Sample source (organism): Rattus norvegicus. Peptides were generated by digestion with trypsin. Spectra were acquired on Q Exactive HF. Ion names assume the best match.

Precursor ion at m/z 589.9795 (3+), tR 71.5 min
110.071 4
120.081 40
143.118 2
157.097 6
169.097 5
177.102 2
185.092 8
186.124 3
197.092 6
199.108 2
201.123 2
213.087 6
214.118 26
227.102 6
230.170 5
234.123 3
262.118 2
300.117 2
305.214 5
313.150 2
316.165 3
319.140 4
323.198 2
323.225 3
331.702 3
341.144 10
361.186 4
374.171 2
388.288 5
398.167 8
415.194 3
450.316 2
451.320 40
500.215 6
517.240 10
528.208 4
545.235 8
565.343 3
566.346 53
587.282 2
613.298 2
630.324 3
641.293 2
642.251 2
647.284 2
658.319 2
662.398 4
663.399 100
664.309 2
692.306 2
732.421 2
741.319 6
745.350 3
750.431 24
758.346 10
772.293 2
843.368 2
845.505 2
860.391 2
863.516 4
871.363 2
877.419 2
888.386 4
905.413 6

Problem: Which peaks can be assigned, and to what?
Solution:
451.320 → y1
566.346 → y2
663.399 → y3
750.431 → y4
863.516 → y5
214.118 → b2
361.186 → b3
587.282 → b5
758.346 → b7
905.413 → b8
323.198 → y3-H2O 2+
732.421 → y4-H2O
845.505 → y5-H2O
197.092 → b2-NH3
741.319 → b7-NH3
888.386 → b8-NH3
186.124 → a2
877.419 → a8
157.097 → internal SP-CO
185.092 → internal SP
199.108 → internal PE-CO
201.123 → internal LS
213.087 → internal PD
227.102 → internal PE
234.123 → internal NF-CO
262.118 → internal NF
300.117 → internal SPD
319.140 → internal NGF
341.144 → internal PEN
374.171 → internal FPE
398.167 → internal PENG
545.235 → internal PENGF
658.319 → internal PENGFL
120.081 → immonium F
305.214 → tag ion

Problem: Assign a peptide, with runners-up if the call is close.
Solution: VNFPENGFLSPDK(tmtpro)
Reliability: confident, 99%

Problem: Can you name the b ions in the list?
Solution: b2, b3, b5, b7 and b8.